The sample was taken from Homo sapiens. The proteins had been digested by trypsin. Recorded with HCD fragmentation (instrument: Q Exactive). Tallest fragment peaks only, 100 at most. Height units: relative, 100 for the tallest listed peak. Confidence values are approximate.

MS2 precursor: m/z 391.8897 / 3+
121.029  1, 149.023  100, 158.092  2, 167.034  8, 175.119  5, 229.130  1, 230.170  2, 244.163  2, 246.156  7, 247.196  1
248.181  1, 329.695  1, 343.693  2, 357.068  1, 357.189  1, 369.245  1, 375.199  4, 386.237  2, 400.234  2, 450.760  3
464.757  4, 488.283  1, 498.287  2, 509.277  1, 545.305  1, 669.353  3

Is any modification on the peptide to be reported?
Yes (a TMT 6/10/11-plex tag on the N-terminus).

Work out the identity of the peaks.
y1 +R (175.119), y2 +A (246.156), y3 +E (375.199), y4 +L (488.283), y5 +G (545.305), b4^2 (343.693), b5^2 +L (400.234), b6^2 +E (464.757), y1-17 (158.092), y2-17 (229.130), y3-18 (357.189), b2-17 (498.287), b4-17 (669.353), cleaved tag (230.170)

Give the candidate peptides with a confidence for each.
[+229.1629]-RENGLEAR
Posterior probability: 99%

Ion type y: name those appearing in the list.
y1, y2, y3, y4 and y5.